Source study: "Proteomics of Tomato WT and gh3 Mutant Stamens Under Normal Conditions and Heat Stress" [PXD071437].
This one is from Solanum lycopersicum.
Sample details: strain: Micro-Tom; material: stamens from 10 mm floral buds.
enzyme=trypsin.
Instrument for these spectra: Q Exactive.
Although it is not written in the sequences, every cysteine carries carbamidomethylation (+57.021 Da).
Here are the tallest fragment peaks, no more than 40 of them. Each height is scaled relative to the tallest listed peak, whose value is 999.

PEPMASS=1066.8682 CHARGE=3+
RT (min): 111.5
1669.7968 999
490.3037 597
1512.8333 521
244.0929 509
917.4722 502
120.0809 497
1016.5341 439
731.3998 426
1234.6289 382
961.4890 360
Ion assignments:
y(7) 731.3998
y(8) 917.4722
y(9) 1016.5341
y(11) 1234.6289
b(8) 961.4890
b(15) 1669.7968
GEG internal 244.0929
imm(F) 120.0809
Best hit: ERPFFNGLCGFLSSGPVVAM[+15.9949]VWEGEGVIK
Estimated probability: 0.60
Precursor neutral mass: 3197.583 Da